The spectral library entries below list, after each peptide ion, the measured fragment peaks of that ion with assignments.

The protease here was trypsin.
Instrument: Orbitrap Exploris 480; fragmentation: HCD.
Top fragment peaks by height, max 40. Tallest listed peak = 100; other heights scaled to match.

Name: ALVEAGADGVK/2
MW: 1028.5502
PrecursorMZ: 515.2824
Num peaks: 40
110.072 4
129.102 16 y1-H2O+
143.118 15
147.113 7 y1+
157.133 100 a2+
171.113 5
175.119 4
185.128 91 b2+
185.161 11
201.123 17 internal VE-CO
213.160 5 internal LV
217.137 4
229.118 26 internal VE
235.119 5
239.176 4
284.197 15 b3+
300.156 4 internal VEA
303.202 20 y3+
413.239 4 b4+
418.229 6 y4+
422.712 15
426.242 4
458.592 8
458.926 7
471.222 4
489.266 4 y5+
499.303 9
546.288 32 y6+
570.330 5
600.264 4
617.326 72 y7+
619.319 4
638.860 4
656.362 5
687.388 4
728.354 15 y8-H2O+
746.368 92 y8+
779.342 4
844.430 6
845.435 79 y9+
Match confidence: 0.99

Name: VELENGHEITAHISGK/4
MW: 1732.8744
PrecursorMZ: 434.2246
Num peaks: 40
102.055 47 imm E
110.071 38 imm H
115.086 18
129.102 64 y1-H2O+
130.086 22 y1-NH3+
136.076 48
147.113 25 y1+
197.128 29 internal IT-H2O
201.123 53 a2+
203.628 15
215.139 43 internal IT
226.119 19
229.118 31 b2+
243.133 15 internal EL
249.159 14
291.166 28 y3+
293.152 13
378.854 22
384.529 35
404.251 17 y4+
406.251 16
407.193 17
463.739 12
470.275 22
502.593 17 y14+++
519.252 18
521.277 12
539.605 13
541.312 13 y5+
546.793 16 y10++
558.776 20
576.294 12
585.298 100
632.324 31 y12++
650.319 23
687.839 18 y13-H2O++
696.844 22 y13++
713.398 21 y7+
755.385 16
813.383 20
Match confidence: 0.99